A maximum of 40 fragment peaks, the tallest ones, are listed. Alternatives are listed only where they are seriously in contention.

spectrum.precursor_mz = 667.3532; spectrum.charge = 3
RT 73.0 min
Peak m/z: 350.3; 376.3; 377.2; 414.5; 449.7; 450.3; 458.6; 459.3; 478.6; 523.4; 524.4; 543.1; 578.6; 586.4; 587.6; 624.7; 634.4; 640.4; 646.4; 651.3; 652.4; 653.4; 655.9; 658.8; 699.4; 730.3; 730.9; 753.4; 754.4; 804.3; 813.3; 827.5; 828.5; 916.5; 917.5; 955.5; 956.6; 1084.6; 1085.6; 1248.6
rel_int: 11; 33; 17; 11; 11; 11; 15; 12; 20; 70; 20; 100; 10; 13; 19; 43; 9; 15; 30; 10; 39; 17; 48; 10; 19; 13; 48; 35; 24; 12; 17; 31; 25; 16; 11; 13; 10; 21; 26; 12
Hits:
1) (+229.16)-VEQLQQEYTEM(+15.99)K(+229.16) - 0.99
PTMs: a TMT 6/10/11-plex tag on the N-terminus, oxidation on M11 and a TMT 6/10/11-plex tag on K12; Precursor error: +2.0 ppm; From protein: E3 ubiquitin/ISG15 ligase TRIM25 (TRIM25, Q14258); Protein positions: 238-249; Protein's organism: Homo sapiens; Order not shown by the fragments: V1-Q3, E10-M11
Annotated peaks: 350.3 b4++, 376.3 y1+, 478.6 b6++, 523.4 y2+ or y6++, 543.1 b7++, 586.4 b3+, 587.6 y7++, 624.7 b8++, 634.4 y3-H2O+, 651.3 y8++, 652.4 y3+, 653.4 y3+ M+1, 699.4 b4+, 753.4 y4+, 813.3 b11++, 827.5 b5+, 916.5 y5+, 917.5 y5+ M+1, 955.5 b6+, 956.6 b6+ M+1, 1084.6 b7+

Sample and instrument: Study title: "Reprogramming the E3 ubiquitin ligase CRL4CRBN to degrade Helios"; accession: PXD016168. Sample source (organism): Homo sapiens. Recorded for this sample: run type: fraction series; strain: Jurkat; material: cells; health: T-cell acute lymphoblastic leukemia cell line; time: 4 hours; tmt channels: vehicle (DMSO) x3, ALV1 1 µM, ALV2 1 µM; fraction: 9. Enzyme: trypsin. Acquired on Orbitrap Fusion Lumos with CID. Low-resolution MS/MS; allow 0.5 m/z on fragment masses.